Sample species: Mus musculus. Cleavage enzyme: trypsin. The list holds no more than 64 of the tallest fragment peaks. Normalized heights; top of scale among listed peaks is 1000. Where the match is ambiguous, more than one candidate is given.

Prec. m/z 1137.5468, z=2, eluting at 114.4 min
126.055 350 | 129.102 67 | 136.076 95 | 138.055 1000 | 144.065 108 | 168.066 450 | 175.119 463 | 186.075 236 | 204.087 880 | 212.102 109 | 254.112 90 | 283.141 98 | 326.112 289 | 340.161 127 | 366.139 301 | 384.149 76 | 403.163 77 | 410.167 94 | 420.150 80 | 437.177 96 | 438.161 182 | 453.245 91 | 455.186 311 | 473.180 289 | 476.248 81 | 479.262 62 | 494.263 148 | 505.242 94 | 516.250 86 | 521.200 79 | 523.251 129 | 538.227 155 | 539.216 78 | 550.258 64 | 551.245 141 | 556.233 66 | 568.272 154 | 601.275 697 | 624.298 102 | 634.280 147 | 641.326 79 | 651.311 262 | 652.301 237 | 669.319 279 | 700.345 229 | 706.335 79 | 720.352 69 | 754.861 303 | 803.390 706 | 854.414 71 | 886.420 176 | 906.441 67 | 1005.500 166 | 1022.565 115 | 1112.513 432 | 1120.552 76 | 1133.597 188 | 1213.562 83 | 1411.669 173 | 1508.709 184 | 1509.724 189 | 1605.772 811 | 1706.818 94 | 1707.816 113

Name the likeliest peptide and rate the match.
DGPNALTPPPTTPEWVKFC[Trioxidation]R (confidence 90%)

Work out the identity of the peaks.
1605.77,y13
803.39,y13 2+
601.28,y4
175.12,y1
1112.51,y8
455.19,b5
754.86,y12 2+
366.14,b4-H2O
473.18,y3
326.11,y2
669.32,b7
651.31,b7-H2O
700.35,y5
1509.72,y12 isotope
1508.71,y12
438.16,b5-NH3
886.42,y6
1411.67,y11
568.27,b6
494.26,internal PPPTT
551.25,b6-NH3
340.16,internal GPNA
1707.82,y14 isotope
212.10,internal PN
283.14,internal PNA
437.18,b5-H2O
1706.82,y14
1213.56,y9
706.34,y11 2+
641.33,a7
384.15,b4
550.26,b6-H2O

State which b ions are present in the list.
b4, b5, b6 and b7.

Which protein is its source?
Sodium/potassium-transporting ATPase subunit alpha-1 (Atp1a1, Q8VDN2), residues 75 to 94; it is shared, with other genes numbering 2.